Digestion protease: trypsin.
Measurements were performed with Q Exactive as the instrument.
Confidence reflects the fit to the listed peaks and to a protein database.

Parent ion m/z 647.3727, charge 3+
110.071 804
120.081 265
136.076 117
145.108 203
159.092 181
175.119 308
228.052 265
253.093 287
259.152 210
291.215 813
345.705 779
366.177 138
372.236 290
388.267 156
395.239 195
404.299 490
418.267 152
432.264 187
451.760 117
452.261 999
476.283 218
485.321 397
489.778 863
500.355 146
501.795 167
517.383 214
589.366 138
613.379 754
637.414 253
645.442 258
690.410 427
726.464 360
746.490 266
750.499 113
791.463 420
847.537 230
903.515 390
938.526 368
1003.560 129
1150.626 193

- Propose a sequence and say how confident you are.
  [+144.1021]-K[+144.1021]GTDVNVFTTILTSR
Est. probability: 99%

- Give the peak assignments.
  120.081 (imm(F)) | 145.108 (intact tag) | 175.119 (y1) | 345.705 (b4++) | 395.239 (b5++) | 452.261 (b6++) | 476.283 (y4) | 501.795 (b7++) | 589.366 (y5) | 791.463 (y7) | 903.515 (b6) | 938.526 (y8)

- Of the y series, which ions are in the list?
  y1, y4, y5, y7 and y8.

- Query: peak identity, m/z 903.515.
  The peak at m/z 903.515 is b6: the first 6 residues (KGTDVN), charge 1+.

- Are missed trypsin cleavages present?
  The peptide has 1, after K1.